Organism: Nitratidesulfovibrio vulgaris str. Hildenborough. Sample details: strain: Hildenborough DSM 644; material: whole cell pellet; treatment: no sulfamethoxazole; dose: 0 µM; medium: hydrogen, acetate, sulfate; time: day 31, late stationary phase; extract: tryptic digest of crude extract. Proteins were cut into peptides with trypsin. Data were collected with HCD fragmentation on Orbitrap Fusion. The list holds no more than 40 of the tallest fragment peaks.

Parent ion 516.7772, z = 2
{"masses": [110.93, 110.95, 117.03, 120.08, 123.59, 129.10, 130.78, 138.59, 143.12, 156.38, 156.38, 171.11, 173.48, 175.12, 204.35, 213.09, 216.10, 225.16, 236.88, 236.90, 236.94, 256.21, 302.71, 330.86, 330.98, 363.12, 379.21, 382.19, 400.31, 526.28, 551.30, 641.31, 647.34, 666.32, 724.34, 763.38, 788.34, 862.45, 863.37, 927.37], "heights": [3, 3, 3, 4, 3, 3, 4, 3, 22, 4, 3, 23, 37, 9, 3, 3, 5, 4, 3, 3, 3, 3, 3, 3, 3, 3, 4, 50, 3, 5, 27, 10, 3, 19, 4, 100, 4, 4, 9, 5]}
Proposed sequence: GLVPDNVYR 99%
Modifications: none | Molecular formula: C46H73N13O14 | Monoisotopic mass: 1031.5400 Da | Precursor mass error: -0.1 ppm | Species: Nitratidesulfovibrio vulgaris | Neutral mass: 1031.540 Da
Annotated peaks:
  175.12 y1+ +R
  551.30 y4+ +NVY
  666.32 y5+ +D
  763.38 y6+ +P
  382.19 y6++
  862.45 y7+ +V
  171.11 b2+ +GL
  143.12 a2+
  213.09 internal PD